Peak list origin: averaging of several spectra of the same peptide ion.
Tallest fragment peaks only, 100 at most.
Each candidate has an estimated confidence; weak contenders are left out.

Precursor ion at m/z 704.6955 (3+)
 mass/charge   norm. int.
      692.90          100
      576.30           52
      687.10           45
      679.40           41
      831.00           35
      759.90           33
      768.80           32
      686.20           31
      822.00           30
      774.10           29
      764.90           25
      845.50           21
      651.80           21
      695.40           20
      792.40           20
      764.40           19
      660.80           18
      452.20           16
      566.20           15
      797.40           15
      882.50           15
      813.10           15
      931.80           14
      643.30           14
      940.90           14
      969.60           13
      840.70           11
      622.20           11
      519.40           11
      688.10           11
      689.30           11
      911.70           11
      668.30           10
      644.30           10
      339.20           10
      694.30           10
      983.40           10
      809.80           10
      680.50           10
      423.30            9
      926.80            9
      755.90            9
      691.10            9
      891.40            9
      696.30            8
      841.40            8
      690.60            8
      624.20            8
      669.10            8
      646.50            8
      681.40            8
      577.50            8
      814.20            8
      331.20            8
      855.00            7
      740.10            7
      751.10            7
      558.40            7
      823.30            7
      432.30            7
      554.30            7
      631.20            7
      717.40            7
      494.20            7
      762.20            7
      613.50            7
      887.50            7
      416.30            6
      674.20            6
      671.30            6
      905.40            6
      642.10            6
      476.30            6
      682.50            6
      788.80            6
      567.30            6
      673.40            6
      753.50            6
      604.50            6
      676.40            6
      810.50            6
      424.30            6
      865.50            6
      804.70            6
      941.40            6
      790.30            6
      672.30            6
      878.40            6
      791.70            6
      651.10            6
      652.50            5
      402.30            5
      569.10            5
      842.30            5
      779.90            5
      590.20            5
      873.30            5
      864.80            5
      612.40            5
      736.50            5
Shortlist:
1) Q[Gln->pyro-Glu]LNLNLLDNWDTLGSTVGR, probability 99%
Matched intensity: 39% | Cleavages seen: 13 of 18 | Protein match: Apolipoprotein A-I (Apoa1, P04639) | Species: Rattus norvegicus
Annotation: 576.30: y6 | 679.40: b6 | 831.00: y15++ | 759.90: b13-H2O++ | 768.80: b13++ | 822.00: y15-H2O++ | 774.10: y14++ | 792.40: b7 | 764.40: a7 | 660.80: y12++ | 452.20: b4 | 566.20: b5 | 797.40: b14++ | 882.50: b16-H2O++ | 940.90: b17++ | 969.60: b18++ | 339.20: b3 | 680.50: b6 iso1 | 891.40: b16++ | 841.40: b15++ | 331.20: y3 | 432.30: y4 | 717.40: y13++ | 671.30: y7-H2O | 905.40: y9 | 567.30: b5 iso1 | 790.30: y8

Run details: Species sampled: Rattus norvegicus. Method used for fragmentation: CID. MS2 resolution: low (0.5 m/z tolerance).